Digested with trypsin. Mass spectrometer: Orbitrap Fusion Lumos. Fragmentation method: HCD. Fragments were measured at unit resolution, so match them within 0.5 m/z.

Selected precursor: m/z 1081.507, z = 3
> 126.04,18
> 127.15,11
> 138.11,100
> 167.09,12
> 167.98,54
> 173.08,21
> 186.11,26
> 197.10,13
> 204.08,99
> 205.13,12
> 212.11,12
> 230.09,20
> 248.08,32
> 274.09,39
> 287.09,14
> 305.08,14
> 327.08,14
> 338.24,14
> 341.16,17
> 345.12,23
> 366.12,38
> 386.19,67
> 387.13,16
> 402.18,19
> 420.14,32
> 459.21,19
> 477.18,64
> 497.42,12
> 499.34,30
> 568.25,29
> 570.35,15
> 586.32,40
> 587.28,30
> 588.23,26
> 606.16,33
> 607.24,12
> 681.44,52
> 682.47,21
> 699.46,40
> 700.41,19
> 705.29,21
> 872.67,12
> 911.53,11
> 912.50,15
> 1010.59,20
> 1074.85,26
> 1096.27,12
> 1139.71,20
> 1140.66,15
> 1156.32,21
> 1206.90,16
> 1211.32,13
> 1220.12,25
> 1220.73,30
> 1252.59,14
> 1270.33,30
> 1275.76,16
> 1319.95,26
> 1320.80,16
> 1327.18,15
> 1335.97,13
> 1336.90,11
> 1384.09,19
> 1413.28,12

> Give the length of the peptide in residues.
31 residues in total.

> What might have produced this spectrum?
#1 TFHLSLPDVELTSPVSSHAEYQVVEGDGDGG (prob. 99%)

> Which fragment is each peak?
mz,ion
248.08,y3 +DGG
305.08,y4 +G
420.14,y5 +D
477.18,y6 +G
606.16,y7 +E
705.29,y8 +V
386.19,b3 +TFH
499.34,b4 +L
586.32,b5 +S
699.46,b6 +L
911.53,b8 +PD
1010.59,b9 +V
1139.71,b10 +E
570.35,b10++
1252.59,b11 +L
1074.85,b20++
1156.32,b21++ +Y
1220.12,b22++ +Q
1384.09,b25++ +VVE
230.09,y3-H2O
287.09,y4-H2O
402.18,y5-H2O
459.21,y6-H2O
568.25,b5-H2O
681.44,b6-H2O
1211.32,b22-H2O++
387.13,b3 isotope
607.24,y7 isotope
682.47,b6-H2O isotope
700.41,b6 isotope
1140.66,b10 isotope

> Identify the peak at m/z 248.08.
The signal at m/z 248.08 corresponds to y3, namely the last 3 residues (DGG), charge 1+.

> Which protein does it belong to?
Periaxin (Prx, O55103), residues 1205 to 1235.

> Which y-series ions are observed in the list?
y3, y4, y5, y6, y7 and y8.